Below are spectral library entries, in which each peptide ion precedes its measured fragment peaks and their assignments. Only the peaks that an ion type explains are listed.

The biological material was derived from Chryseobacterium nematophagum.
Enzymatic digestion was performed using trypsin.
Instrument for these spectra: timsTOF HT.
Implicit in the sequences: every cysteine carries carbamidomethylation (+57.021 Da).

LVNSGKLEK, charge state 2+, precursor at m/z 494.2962
```text
(327.203 1%) b3
(386.239 2%) internal-SGKL
(387.199 3%) internal-NSGK
(389.240 4%) y3
(517.335 3%) y4
(574.356 10%) y5
(599.352 2%) b6
(643.378 2%) y6-H2O
(661.389 24%) y6
(712.435 1%) b7
(757.422 4%) y7-H2O
(758.406 14%) y7-NH3
(775.432 100%) y7
(841.478 2%) b8
(857.477 4%) y8-NH3
(874.500 25%) y8
(987.587 7%) precursor
```
Conf.: very strong, 99%

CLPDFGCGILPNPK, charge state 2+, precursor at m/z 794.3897
```text
(246.127 19%) a2
(360.154 8%) internal-PDF
(455.264 23%) y4
(568.348 27%) y5
(600.304 5%) y11-H2O++
(605.281 5%) a5
(633.279 4%) b5
(648.823 5%) y12-H2O++
(649.319 7%) y12-NH3++
(657.833 100%) y12++
(681.424 8%) y6
(738.445 11%) y7
(898.489 8%) y8
(955.500 39%) y9
(1020.424 5%) b9
(1102.578 23%) y10
(1133.513 5%) b10
(1217.600 7%) y11
(1314.653 75%) y12
```
Conf.: very strong, 99%

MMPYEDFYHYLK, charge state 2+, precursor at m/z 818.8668
```text
(261.123 1%) internal-PY
(263.089 2%) b2
(390.166 2%) internal-PYE
(423.260 2%) y3
(505.192 5%) b4-H2O
(548.759 2%) y8-H2O++
(560.313 1%) y4
(652.258 3%) b5
(678.824 2%) y10-H2O++
(679.322 2%) y10-H2O++ isotope
(723.378 3%) y5
(815.326 2%) internal-PYEDFY
(870.447 4%) y6
(985.482 7%) y7
(1096.511 1%) y8-H2O
(1114.524 9%) y8
(1277.592 11%) y9
(1374.638 100%) y10
(1505.685 9%) y11
(1636.719 9%) precursor
```
Conf.: very strong, 99%

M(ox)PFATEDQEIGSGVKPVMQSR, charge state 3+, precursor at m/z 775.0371
```text
(392.164 3%) b3
(399.206 1%) b4-CH4SO
(435.204 1%) a4
(463.201 2%) b4
(564.248 1%) b5
(717.373 20%) y6
(758.401 4%) y14++
(845.471 9%) y7
(1001.555 1%) y9
(1065.419 3%) b9
(1145.612 10%) y11
(1258.693 4%) y12
(1630.819 6%) y15
(1741.845 1%) y16-H2O
(1759.869 7%) y16
(1842.905 2%) y17-H2O
(1860.916 21%) y17
(1931.956 16%) y18
(2061.011 1%) y19-H2O
(2176.073 16%) y20
(2323.109 100%) precursor
```
Conf.: very strong, 99%